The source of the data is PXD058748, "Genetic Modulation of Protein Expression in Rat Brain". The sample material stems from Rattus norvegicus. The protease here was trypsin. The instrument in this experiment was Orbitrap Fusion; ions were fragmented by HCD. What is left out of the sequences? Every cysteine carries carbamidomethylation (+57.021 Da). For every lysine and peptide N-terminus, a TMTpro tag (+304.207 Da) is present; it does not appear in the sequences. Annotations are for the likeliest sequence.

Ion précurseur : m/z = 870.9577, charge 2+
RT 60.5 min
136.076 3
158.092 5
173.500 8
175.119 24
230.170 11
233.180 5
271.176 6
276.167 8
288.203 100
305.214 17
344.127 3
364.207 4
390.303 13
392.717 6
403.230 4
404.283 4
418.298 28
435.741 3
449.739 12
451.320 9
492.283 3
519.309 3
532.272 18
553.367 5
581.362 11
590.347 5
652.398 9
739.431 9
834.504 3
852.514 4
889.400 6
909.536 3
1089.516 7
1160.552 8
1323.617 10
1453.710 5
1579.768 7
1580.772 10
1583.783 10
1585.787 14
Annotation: y2 = 288.203; b1 = 418.298; y1 = 175.119; y4 = 532.272; tag ion = 305.214; a1 = 390.303; b2 = 581.362; y12 = 1323.617; b4 = 739.431; b3 = 652.398; y11 = 1160.552; y10 = 1089.516; y2-NH3 = 271.176; y8 = 889.400; b11 = 1453.710; y1-NH3 = 158.092; a2 = 553.367; y3 = 403.230; b5 = 852.514; b6 = 909.536; b5-H2O = 834.504; imm Y = 136.076
What it could be: {"LYASLGANDEDIR": "99%"}
Mass error: -0.4 ppm
Matched intensity: 71%
Bond coverage: 10 of 12
Observed mass: 1739.901 Da